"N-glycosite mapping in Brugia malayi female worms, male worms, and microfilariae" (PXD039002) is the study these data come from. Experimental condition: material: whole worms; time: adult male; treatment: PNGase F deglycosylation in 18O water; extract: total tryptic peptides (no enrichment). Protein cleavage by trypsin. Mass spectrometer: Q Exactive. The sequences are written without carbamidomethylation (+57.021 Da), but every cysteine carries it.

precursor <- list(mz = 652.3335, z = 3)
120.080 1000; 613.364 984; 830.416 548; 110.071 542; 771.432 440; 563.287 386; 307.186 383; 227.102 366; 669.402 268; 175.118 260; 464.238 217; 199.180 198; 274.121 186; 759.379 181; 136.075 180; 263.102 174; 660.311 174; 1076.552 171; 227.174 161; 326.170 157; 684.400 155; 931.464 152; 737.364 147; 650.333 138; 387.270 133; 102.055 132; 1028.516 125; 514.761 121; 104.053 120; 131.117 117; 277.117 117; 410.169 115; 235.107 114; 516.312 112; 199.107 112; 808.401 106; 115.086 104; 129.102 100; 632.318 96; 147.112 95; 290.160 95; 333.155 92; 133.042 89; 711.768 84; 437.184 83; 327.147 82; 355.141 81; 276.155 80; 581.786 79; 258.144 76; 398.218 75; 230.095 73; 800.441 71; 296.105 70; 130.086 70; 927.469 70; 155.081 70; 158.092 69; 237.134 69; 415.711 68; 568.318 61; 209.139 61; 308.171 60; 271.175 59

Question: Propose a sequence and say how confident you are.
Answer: FDFIHVAPPCSAPEVLR, 0.99

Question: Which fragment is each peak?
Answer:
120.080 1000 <Imm-F>; 613.364 984 <y5>; 830.416 548 <b7>; 110.071 542 <Imm-H>; 771.432 440 <y7>; 563.287 386 <y10++>; 307.186 383 <y5++>; 227.102 366 <internal-PE>; 669.402 268 <n/a>; 175.118 260 <y1>; 464.238 217 <b8++>; 199.180 198 <n/a>; 274.121 186 <n/a>; 759.379 181 <b6>; 136.075 180 <n/a>; 263.102 174 <b2>; 660.311 174 <b5>; 1076.552 171 <n/a>; 227.174 161 <n/a>; 326.170 157 <internal-PEV>; 684.400 155 <y6>; 931.464 152 <y8>; 737.364 147 <n/a>; 650.333 138 <n/a>; 387.270 133 <y3>; 102.055 132 <Imm-E>; 1028.516 125 <y9>; 514.761 121 <y9++>; 104.053 120 <n/a>; 131.117 117 <n/a>; 277.117 117 <n/a>; 410.169 115 <b3>; 235.107 114 <a2>; 516.312 112 <y4>; 199.107 112 <internal-PE-CO>; 808.401 106 <n/a>; 115.086 104 <n/a>; 129.102 100 <n/a>; 632.318 96 <a5>; 147.112 95 <n/a>; 290.160 95 <n/a>; 333.155 92 <n/a>; 133.042 89 <Imm-C(cam)>; 711.768 84 <n/a>; 437.184 83 <n/a>; 327.147 82 <n/a>; 355.141 81 <internal-PPC>; 276.155 80 <n/a>; 581.786 79 <n/a>; 258.144 76 <n/a>; 398.218 75 <internal-FIH>; 230.095 73 <n/a>; 800.441 71 <n/a>; 296.105 70 <n/a>; 130.086 70 <n/a>; 927.469 70 <b8>; 155.081 70 <n/a>; 158.092 69 <y1-NH3>; 237.134 69 <internal-HV>; 415.711 68 <b7++>; 568.318 61 <n/a>; 209.139 61 <internal-HV-CO>; 308.171 60 <internal-HVA>; 271.175 59 <y2-NH3>

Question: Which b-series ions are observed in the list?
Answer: b2, b3, b5, b6, b7 and b8.

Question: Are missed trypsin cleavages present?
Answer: No.